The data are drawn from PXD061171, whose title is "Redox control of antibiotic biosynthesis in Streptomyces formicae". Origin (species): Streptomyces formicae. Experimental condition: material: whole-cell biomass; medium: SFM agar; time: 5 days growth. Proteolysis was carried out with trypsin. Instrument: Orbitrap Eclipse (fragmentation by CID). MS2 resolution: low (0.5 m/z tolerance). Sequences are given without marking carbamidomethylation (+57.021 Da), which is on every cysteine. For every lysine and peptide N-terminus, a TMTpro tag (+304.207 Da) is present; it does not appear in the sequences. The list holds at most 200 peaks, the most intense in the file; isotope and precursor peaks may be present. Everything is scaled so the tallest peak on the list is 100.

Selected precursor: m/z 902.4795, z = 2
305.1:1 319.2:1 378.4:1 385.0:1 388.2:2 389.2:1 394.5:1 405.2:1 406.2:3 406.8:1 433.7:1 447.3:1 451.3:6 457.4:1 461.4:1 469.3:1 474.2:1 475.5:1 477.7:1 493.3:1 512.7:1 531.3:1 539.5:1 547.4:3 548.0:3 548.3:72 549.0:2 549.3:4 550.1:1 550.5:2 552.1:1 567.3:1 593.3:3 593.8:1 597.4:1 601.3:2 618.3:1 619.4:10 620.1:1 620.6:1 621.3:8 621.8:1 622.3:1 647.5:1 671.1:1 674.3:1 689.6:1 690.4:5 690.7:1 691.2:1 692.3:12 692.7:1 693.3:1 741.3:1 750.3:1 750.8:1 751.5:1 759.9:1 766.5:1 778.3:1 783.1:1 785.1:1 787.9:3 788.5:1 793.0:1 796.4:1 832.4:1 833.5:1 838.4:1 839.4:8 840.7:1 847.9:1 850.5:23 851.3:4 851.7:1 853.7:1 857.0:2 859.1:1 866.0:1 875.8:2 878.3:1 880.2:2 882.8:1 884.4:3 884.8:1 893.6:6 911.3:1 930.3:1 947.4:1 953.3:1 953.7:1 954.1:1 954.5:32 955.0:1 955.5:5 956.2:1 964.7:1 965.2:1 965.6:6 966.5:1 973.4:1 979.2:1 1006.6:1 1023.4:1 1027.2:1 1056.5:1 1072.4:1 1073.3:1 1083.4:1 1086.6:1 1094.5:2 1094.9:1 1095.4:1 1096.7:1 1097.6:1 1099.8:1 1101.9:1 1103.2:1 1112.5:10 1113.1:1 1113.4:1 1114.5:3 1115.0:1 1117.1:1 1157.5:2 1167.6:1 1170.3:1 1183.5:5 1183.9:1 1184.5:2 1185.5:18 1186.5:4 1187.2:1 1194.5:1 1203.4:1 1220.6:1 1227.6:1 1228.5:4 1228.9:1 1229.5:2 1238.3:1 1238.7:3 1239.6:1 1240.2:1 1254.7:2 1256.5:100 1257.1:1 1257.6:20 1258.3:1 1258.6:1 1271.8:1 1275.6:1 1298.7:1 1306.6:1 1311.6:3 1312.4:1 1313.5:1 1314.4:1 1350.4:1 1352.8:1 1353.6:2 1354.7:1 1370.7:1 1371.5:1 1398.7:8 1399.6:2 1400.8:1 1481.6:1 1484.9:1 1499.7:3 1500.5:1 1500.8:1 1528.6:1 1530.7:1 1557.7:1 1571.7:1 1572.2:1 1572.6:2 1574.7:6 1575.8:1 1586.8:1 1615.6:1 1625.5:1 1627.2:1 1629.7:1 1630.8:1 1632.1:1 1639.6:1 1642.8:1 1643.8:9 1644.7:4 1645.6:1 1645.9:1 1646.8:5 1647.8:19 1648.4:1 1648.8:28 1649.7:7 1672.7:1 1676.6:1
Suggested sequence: TSGAAFDCAAPK (0.99)
Chemical formula: C66[13C]14H128N16[15N]4O24S
Theoretical neutral mass: 1802.9482 Da
Precursor error: -2.1 ppm
Cleavages seen: 11 of 11
Protein match: Cytochrome (KY5_6931, A0A291QJP6)
Position in protein: 352-363
Precursor neutral mass: 1802.944 Da
Order not shown by the fragments: none
Identified fragments: 406.2: b1; 451.3: y1; 548.3: y2; 593.3: a4; 601.3: y3-H2O; 619.4: y3; 621.3: b4; 690.4: y4; 692.3: b5; 839.4: b6; 850.5: y5; 851.3: y5+i; 893.6: parent-H2O^2; 954.5: b7; 965.6: y6; 966.5: y6+i; 1112.5: y7; 1114.5: b8; 1157.5: a9; 1183.5: y8; 1185.5: b9; 1186.5: b9+i; 1228.5: a10; 1238.7: b10-H2O; 1239.6: b10-H2O+i; 1254.7: y9; 1256.5: b10; 1311.6: y10; 1353.6: b11; 1354.7: b11+i; 1398.7: y11; 1399.6: y11+i